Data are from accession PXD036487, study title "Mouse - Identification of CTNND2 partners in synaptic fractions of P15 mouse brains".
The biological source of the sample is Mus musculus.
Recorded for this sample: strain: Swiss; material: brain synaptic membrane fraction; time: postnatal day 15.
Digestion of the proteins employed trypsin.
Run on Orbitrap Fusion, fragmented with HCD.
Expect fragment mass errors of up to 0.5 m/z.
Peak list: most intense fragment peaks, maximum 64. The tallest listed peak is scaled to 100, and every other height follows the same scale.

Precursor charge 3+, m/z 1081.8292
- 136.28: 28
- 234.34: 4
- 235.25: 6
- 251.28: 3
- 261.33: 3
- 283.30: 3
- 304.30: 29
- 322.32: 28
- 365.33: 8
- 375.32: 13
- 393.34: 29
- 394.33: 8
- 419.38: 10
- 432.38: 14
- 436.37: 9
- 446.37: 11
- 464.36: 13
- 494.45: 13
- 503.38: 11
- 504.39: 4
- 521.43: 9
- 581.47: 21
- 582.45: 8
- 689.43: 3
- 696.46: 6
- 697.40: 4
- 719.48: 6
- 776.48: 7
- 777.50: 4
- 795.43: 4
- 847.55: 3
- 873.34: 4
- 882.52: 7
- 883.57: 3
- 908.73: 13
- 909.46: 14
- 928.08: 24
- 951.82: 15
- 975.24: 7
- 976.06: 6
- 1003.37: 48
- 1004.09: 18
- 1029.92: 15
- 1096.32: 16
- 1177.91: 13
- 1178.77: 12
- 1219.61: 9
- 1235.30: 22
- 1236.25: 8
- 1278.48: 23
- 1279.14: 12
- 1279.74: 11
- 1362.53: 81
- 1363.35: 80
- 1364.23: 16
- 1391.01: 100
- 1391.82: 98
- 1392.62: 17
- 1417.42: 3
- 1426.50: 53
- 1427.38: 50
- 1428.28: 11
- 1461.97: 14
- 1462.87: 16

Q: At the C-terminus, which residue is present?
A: K (lysine).

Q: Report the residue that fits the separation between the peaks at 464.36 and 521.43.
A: The gap comes to 57.07. The residue that fits is glycine (G), residue mass 57.02.

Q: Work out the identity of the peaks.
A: immonium Y (136.28), y2 (234.34), b6 2+ (261.33), b3-H2O (304.30), b3 (322.32), a4 (365.33), b4-H2O (375.32), b4 (393.34), b4 iso1 (394.33), a5 (436.37), b5-H2O (446.37), b5 (464.36), y4 (494.45), b6-H2O (503.38), b6-H2O iso1 (504.39), b6 (521.43), y5 (581.47), y5 iso1 (582.45), b8 (689.43), y6 (696.46), b9 (776.48), y7 (795.43), y8 (882.52), y24 3+ (908.73), y27 3+ (975.24), y17 2+ (1003.37), b19-H2O 2+ (1004.09), y19 2+ (1096.32), y20 2+ (1177.91), y11 (1219.61), y22 2+ (1278.48), y24 2+ (1362.53), y25 2+ (1391.01), y26-H2O 2+ (1417.42), y26 2+ (1426.50), y27 2+ (1461.97)

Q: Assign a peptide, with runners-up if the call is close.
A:
- ASYAAGPASNYADPYRQLQYCASVDSPYSK	99%

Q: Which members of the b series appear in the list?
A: b3, b4, b5, b6, b8 and b9.

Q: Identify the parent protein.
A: Catenin delta-2 (Ctnnd2, O35927), residues 486 to 515.

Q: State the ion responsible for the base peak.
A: Peak m/z 1391.01 -> y25 2+: the last 25 residues (GPASNYADPYRQLQYCASVDSPYSK), charge 2+.

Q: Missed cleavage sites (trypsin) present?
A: The number of missed sites is 1: after R16.